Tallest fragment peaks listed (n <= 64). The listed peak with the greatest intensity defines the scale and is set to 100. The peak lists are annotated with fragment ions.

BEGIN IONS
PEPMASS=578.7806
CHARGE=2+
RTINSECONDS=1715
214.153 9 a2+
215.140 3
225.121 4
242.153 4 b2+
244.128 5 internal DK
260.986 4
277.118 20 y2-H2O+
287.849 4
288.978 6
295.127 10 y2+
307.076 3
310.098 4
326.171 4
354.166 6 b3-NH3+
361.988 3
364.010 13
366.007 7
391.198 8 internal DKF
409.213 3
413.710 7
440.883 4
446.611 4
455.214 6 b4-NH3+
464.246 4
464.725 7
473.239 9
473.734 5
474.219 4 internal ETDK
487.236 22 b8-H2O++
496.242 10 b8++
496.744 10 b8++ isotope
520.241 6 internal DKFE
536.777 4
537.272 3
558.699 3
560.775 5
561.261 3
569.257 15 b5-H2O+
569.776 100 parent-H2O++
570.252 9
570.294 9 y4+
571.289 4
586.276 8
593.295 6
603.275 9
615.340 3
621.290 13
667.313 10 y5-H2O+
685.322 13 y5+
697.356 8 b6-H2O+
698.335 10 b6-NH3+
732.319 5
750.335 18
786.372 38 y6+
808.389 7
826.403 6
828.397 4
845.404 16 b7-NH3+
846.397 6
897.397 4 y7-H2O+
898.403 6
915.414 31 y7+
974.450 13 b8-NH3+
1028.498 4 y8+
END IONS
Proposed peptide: QLETDKFEF
Match confidence: 99%
Modifications: none | Precursor error: +1.6 ppm | Bonds covered: 7 of 8 | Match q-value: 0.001 | Species: Mus musculus | Order not fixed by the main ion series: K6-F7

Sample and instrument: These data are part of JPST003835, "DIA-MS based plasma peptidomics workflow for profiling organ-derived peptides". The sample under study is from Mus musculus. The study builds a DIA-MS peptidomics workflow for mouse plasma, using organ-derived peptides to make empirical spectral libraries. Peptide extracts from plasma and eleven organs were acquired by DDA and DIA, used to build libraries, and then applied to plasma DIA data. The experiment did not involve protease digestion of the sample. Measurements were performed with timsTOF HT as the instrument.